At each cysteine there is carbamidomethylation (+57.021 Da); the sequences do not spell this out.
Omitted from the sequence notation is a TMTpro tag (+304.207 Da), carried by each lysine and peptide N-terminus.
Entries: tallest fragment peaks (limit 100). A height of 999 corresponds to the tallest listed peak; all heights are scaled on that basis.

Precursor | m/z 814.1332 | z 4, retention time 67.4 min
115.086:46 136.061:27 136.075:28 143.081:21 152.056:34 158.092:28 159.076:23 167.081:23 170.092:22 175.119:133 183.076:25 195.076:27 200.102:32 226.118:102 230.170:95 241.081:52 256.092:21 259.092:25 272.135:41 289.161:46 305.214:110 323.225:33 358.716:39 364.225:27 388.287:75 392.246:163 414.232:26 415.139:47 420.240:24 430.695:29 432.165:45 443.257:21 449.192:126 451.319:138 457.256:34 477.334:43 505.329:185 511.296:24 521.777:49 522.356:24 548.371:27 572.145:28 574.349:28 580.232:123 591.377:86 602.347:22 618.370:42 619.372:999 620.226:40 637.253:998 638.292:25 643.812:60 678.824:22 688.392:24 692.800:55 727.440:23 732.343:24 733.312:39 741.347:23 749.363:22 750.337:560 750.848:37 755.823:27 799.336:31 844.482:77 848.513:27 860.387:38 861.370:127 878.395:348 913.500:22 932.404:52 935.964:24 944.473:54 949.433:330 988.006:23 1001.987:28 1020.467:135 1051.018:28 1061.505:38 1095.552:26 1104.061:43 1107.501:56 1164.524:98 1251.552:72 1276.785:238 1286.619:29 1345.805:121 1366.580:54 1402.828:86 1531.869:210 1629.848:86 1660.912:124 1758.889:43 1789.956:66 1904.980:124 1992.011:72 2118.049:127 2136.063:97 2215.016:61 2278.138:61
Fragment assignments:
175.119  y(1) +R
289.161  y(2) +N
449.192  y(3) +C
580.232  y(4) +M
637.253  y(5) +G
750.337  y(6) +L
878.395  y(7) +Q
949.433  y(8) +A
1020.467  y(9) +A
1107.501  y(10) +S
1164.524  y(11) +G
1251.552  y(12) +S
1366.580  y(13) +D
392.246  b(1) +S
505.329  b(2) +L
619.372  b(3) +N
844.482  b(5) +PQ
1276.785  b(6) +K
1629.848  b(9) +S(ph)GE
1758.889  b(10) +E
944.473  b(11)^2 +E
1001.987  b(12)^2 +D
158.092  y(1)-NH3
272.135  y(2)-NH3
432.165  y(3)-NH3
620.226  y(5)-NH3
733.312  y(6)-NH3
861.370  y(7)-NH3
932.404  y(8)-NH3
602.347  b(3)-NH3
1345.805  b(7)-H3PO4
1402.828  b(8)-H3PO4
1531.869  b(9)-H3PO4
1660.912  b(10)-H3PO4
1789.956  b(11)-H3PO4
935.964  b(11)-NH3^2
1904.980  b(12)-H3PO4
1992.011  b(13)-H3PO4
2136.063  b(15)-H3PO4
1104.061  b(16)-H3PO4^2
2278.138  b(17)-H3PO4
477.334  a(2)
591.377  a(3)
115.086  int(AA-CO)
143.081  int(AA)
159.076  int(SA)
200.102  int(AQ)
226.118  int(PQ)
241.081  int(EE-H2O)
259.092  int(EE)
305.214  whole tag
Ranking:
1. SLNPQKS(ph)GEEEDSGSAAQLGMCNR	99%
Chemical formula: C116[13C]14H216N35[15N]4O51PS2
Calculated mass: 3252.5038 Da
Precursor error: -0.0 ppm
Matched intensity: 79%
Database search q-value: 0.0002
Observed mass: 3252.504 Da
Order not shown by the fragments: P4-Q5, S7-E9

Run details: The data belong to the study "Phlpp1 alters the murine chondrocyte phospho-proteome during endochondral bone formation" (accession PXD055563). Species: Mus musculus. Conditions of this sample: material: chondrocytes; extract: phosphopeptide enriched (Fe-NTA); fraction: 08. The peptides result from digestion with trypsin. Acquired on Orbitrap Fusion Lumos.